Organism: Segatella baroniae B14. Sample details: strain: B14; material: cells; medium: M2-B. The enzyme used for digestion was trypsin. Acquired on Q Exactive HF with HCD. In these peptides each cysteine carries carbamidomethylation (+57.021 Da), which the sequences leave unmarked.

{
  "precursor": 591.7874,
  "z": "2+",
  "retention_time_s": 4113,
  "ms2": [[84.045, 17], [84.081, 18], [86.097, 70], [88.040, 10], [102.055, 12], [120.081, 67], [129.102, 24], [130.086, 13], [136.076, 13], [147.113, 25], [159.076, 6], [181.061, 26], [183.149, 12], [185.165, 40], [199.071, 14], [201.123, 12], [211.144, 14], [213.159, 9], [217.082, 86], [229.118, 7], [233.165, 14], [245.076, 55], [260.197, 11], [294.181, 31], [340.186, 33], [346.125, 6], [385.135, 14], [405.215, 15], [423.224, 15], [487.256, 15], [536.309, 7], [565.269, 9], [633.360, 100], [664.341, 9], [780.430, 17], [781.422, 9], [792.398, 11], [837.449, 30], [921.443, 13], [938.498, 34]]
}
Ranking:
1) DETGFPLEFK (confidence 99%)
PTMs: none
Theoretical neutral mass: 1181.5605 Da
Explained intensity: 79%
Cleavages seen: 8 of 9
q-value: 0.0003
Source protein: Formate acetyltransferase (pflB, D8E078)
Position in protein: 543-552
Species: Segatella baroniae
Order taken from the database: D1-E2
Annotation: 84.05 is E-H2O immonium, 84.08 is K-NH3 immonium, 86.10 is L/I immonium, 88.04 is a1, 102.06 is E immonium, 120.08 is F immonium, 129.10 is y1-H2O, 130.09 is y1-NH3, 147.11 is y1, 159.08 is int. TG, 183.15 is int. PL-CO, 211.14 is int. PL, 217.08 is a2, 245.08 is b2, 294.18 is y2, 340.19 is int. PLE, 346.13 is b3, 385.14 is b4-H2O, 405.22 is y3-H2O, 423.22 is y3, 487.26 is int. FPLE, 536.31 is y4, 633.36 is y5, 780.43 is y6, 837.45 is y7, 938.50 is y8